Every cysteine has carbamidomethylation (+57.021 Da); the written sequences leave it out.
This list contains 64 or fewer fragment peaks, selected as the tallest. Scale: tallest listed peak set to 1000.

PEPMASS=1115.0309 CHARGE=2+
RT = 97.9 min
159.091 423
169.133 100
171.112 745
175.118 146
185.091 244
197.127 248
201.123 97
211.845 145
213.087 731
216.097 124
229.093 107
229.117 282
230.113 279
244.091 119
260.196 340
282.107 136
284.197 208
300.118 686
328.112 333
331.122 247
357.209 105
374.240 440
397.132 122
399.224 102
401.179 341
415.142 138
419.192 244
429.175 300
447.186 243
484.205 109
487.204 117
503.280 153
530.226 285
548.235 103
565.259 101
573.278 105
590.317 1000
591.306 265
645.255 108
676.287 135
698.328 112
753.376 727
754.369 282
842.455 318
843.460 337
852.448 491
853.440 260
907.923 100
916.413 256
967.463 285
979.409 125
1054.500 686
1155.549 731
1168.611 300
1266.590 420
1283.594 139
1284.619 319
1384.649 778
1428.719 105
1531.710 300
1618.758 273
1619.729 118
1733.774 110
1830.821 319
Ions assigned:
- y2 +LK, 260.20
- y3 +N, 374.24
- y4 +E, 503.28
- y5 +S, 590.32
- y6 +Y, 753.38
- y7 +V, 852.45
- y8 +D, 967.46
- y9 +S, 1054.50
- y10 +T, 1155.55
- y11 +Q, 1283.59
- y12 +T, 1384.65
- y13 +F, 1531.71
- y14 +S, 1618.76
- y15 +D, 1733.77
- y16 +P, 1830.82
- b2 +GL, 171.11
- b3 +L, 284.20
- b4 +D, 399.22
- b7 +PDS, 698.33
- y3-NH3, 357.21
- y5-NH3, 573.28
- y11-NH3, 1266.59
- internal DP-CO, 185.09
- internal LD-CO, 201.12
- internal DP, 213.09
- internal EN-CO, 216.10
- internal LD, 229.12
- internal TQ, 230.11
- internal EN, 244.09
- internal PDS-H2O, 282.11
- internal PDS, 300.12
- internal DPD, 328.11
- internal SEN, 331.12
- internal DPDS, 415.14
- internal PDSF, 447.19
- internal PDSFT, 548.24
- internal PDSFTQ, 676.29
Putative IDs:
* GLLDPDSFTQTSDVYSENLK [0.99]
Modifications: none; Calculated mass: 2228.0485 Da

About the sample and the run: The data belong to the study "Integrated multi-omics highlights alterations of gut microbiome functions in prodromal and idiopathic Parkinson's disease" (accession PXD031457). The sample: organism: human gut metagenome; material: feces. enzyme=trypsin. Instrument used: Q Exactive HF.